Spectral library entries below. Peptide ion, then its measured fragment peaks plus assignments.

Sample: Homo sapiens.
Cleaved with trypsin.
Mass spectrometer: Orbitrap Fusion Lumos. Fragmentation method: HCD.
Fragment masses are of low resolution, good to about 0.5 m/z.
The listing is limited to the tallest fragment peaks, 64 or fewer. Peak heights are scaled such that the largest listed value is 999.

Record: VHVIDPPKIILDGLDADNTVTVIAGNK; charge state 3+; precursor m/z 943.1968
166.09 220
185.06 181
209.17 196 a2
220.04 322
226.10 161
233.18 162
237.11 999 b2
261.16 276 y2
277.07 188
286.18 178
295.12 232
318.13 279 y3
320.12 230
323.17 260
336.16 884 b3
337.14 193
364.10 260
389.22 601 y4
405.15 161
407.17 210
408.21 221
424.20 314
433.11 169
438.21 161
449.23 236 b4
465.20 213
485.16 191
500.32 345 b9++
502.24 513 y5
518.13 281
536.19 207
537.19 188
549.32 162
557.31 159
564.30 581 b5
601.22 194 y6
649.26 227
662.27 286
664.46 176
702.29 341 y7
778.34 359
796.29 184
801.41 165 y8
834.59 177
911.49 205
925.48 291
1016.41 203 y10
1036.77 162
1037.48 166
1062.49 280
1063.57 185
1110.32 335
1114.77 199
1124.32 272
1131.63 289 y11
1132.77 770 y22++
1133.63 605
1160.70 319
1161.45 350
1202.52 261 y12
1210.71 204
1248.65 164
1317.55 238 y13
1318.55 220 y13 iso1
Confidence: 90%

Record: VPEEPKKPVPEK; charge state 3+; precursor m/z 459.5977
129.09 221 y1-H2O
130.04 92
147.05 124 y1
157.14 191
169.11 54 a2
185.13 132
186.11 41
197.10 42 b2
199.16 60
226.16 131
227.11 211
284.13 42
285.25 95 y5++
314.09 42
354.19 62
355.39 291
356.16 151
362.07 45
367.50 79
373.17 531 y3
374.18 68 y3 iso1
402.95 48
426.68 506 y11+++
427.39 103
441.23 40
453.49 77
461.79 87 y8++
491.18 42
503.06 50
504.07 62
517.44 110 y9-H2O++
521.13 128
522.18 48
550.35 70
558.21 59
566.49 40
569.28 183 y5
570.22 45 y5 iso1
575.28 58
581.50 82
590.98 79 y10++
591.75 43
602.54 47
620.26 234
621.26 105
630.21 41
631.13 56
639.67 999 y11++
640.83 72
642.29 46
659.20 173
660.23 58
697.46 56 y6
733.34 209
734.43 130
735.34 43
758.30 147
804.39 150
805.42 53
905.47 87 b8
906.42 78
922.51 183 y8
923.59 64 y8 iso1
1051.70 67 y9
Confidence: 99%

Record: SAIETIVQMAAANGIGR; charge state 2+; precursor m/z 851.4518
173.22 274
214.05 176 y2-H2O
215.14 199 y2-NH3
232.15 223 y2
242.20 179
243.07 177
244.11 178 a3
285.27 207
344.22 243
355.09 201
359.26 179
378.36 173
402.21 237 y4
423.21 175
433.11 181
458.19 246
463.95 173
484.19 389 b5-H2O
487.13 171
494.50 166
551.24 245
597.12 218 b6-H2O
617.13 200
631.23 196
658.15 332 y7
683.13 166
729.30 728 y8
730.53 243
732.97 282
780.16 343
781.15 207
788.07 231
809.04 182
810.66 252
814.03 181
819.48 218
832.03 239
834.17 166
846.95 206
860.40 689 y9
861.27 194 y9 iso1
868.46 220
873.10 252
885.50 252
899.44 346
922.68 242
938.98 246
979.57 191
988.38 999 y10
989.45 479 y10 iso1
1042.53 171
1052.39 235
1087.63 906 y11
1088.54 574 y11 iso1
1094.66 284
1095.85 387
1170.40 239
1182.60 183
1200.69 438 y12
1245.49 213
1301.58 460 y13
1369.31 218
1430.73 285 y14
1527.30 198
Confidence: 99%